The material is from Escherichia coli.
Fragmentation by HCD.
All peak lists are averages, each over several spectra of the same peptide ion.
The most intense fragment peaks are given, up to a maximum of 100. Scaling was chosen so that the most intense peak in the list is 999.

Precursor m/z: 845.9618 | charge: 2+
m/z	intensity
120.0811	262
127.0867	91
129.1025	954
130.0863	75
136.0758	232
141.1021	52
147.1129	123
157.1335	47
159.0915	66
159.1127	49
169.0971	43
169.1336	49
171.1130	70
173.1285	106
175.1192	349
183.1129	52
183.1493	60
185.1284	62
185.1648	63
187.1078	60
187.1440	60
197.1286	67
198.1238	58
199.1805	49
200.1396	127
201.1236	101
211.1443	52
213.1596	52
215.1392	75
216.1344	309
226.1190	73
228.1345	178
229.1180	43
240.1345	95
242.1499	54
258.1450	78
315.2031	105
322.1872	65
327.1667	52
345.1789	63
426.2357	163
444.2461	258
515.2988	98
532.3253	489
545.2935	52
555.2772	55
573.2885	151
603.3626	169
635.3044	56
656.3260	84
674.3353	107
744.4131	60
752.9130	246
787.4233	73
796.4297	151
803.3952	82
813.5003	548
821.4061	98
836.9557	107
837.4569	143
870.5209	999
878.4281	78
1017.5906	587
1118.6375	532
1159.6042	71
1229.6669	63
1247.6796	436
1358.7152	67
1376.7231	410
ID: VSKEETFGPLAPLFR
Assignment confidence: secure
Modified residues: none
Molecular formula: C79H123N19O22
Explained intensity: 74%
From protein: Succinate-semialdehyde dehydrogenase [NADP(+)] GabD (gabD, P25526)
Residues the ladder does not order: P9-L10, P12-L13
Matched peaks: immonium F (120.0811); internal LA-28 (157.1335); a2 (159.1127); b2-18 (169.0971); y1 (175.1192); internal PL-28 (183.1493); internal LA (185.1284); b2 (187.1078); internal SK-18 (198.1238); internal PL (211.1443); internal SK (216.1344); internal KE-18 (240.1345); internal KE (258.1450); b3 (315.2031); y2 (322.1872); internal SKE-18 (327.1667); internal SKE (345.1789); b4-18 (426.2357); b4 (444.2461); y4-17 (515.2988); y4 (532.3253); a5 (545.2935); b5-18 (555.2772); b5 (573.2885); y5 (603.3626); b6-18 (656.3260); b6 (674.3353); y13^2+ (752.9130); y14-18^2+ (787.4233); y14^2+ (796.4297); b7-18 (803.3952); y7 (813.5003); b7 (821.4061); precursor-18^2+ (836.9557); precursor-17^2+ (837.4569); y8 (870.5209); b8 (878.4281); y9 (1017.5906); y10 (1118.6375); b11 (1159.6042); y11-18 (1229.6669); y11 (1247.6796); y12-18 (1358.7152); y12 (1376.7231)